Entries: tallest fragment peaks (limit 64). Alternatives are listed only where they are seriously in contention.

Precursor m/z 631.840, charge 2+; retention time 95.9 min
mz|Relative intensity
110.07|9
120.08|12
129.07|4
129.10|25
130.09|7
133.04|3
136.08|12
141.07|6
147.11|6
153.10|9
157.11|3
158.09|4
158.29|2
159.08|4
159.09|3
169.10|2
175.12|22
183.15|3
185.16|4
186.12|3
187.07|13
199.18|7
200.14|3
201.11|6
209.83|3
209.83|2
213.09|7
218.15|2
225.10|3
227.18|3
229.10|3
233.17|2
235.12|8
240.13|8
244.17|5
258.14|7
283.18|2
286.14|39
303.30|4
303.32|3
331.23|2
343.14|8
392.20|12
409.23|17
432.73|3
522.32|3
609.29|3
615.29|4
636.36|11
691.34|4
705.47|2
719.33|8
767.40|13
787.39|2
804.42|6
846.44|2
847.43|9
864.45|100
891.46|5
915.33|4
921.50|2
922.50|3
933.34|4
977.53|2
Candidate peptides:
1. ADVIPMNLPHR [secure]
Formula: C55H91N17O15S; Monoisotopic mass: 1261.6601 Da; Intensity explained: 59%; Cleavages seen: 8 of 10; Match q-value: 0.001; From protein: Cytochrome P450 2F2 (Cyp2f2, P33267); Species: Mus musculus; Observed mass: 1261.665 Da; Order taken from the database: A1-D2, P9-H10
Annotation:
- y1, 175.12
- y3, 409.23
- y4, 522.32
- y5, 636.36
- y6, 767.40
- y7, 864.45
- y7++, 432.73
- y8, 977.53
- b2, 187.07
- b3, 286.14
- y1-H2O, 157.11
- y1-NH3, 158.09
- y3-NH3, 392.20
- y7-NH3, 847.43
- a2, 159.08
- a3, 258.14
- int. PM-CO, 201.11
- int. PM, 229.10
- int. PH, 235.12
- int. PMN, 343.14
- immonium H, 110.07

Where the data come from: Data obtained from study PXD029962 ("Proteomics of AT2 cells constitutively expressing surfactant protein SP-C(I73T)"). Sample species: Mus musculus. Conditions of this sample: strain: C57BL/6J; material: isolated lung alveolar type 2 cells; genotype: Sftpc I73T knock-in (I73T/CreERT). The digesting enzyme was trypsin. Fragment spectra were generated by HCD and measured on Q Exactive HF.